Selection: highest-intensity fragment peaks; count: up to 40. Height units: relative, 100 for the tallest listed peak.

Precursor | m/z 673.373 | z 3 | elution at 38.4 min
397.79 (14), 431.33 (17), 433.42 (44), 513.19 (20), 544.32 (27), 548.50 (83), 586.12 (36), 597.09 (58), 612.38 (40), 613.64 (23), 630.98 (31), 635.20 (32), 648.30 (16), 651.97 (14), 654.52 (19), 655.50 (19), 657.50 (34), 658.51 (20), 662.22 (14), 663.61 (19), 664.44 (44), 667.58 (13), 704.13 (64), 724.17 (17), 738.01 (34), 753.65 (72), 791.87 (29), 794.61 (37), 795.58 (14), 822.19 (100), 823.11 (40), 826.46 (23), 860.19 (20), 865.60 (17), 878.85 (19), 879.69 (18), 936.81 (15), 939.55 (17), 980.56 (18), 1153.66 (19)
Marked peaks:
- 431.33: y4+
- 544.32: y5+ +L
- 657.50: y6+ +I
- 397.79: y7++ +H
- 865.60: y8+ +A
- 433.42: y8++
- 980.56: y9+ +D
- 597.09: y11++ +LV
- 654.52: y12++ +D
- 704.13: y13++ +V
- 753.65: y14++ +V
- 822.19: y15++ +H
- 548.50: y15+++
- 878.85: y16++ +I
- 586.12: y16+++
- 635.20: y17+++ +F
- 513.19: b4+
- 612.38: b5+ +V
- 826.46: b7+ +VD
- 939.55: b8+ +L
- 1153.66: b10+ +VD
- 738.01: b13++ +AHI
- 936.81: b17++
- 794.61: y7+ or b14++
- 667.58: parent-H2O+++
First choice: DFIHVVDLVDAHILGINK (0.85); alternatively DFIHVVDLVDAHILGLNK (0.10)
Modifications: none
Molecular formula: C93H148N24O26
Calculated mass: 2017.0997 Da
Explained intensity: 72%
Bonds covered: 15 of 17
Order not fixed by the main ion series: G15-N17

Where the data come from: The analysed material came from Eubacterium limosum. Recorded for this sample: strain: ATCC 8486; material: cells; medium: defined medium with 50 mM proline betaine; treatment: growth substrate proline betaine. Digestion of the proteins employed trypsin. For these measurements the instrument was Orbitrap Fusion. Fragment masses are of low resolution, good to about 0.5 m/z.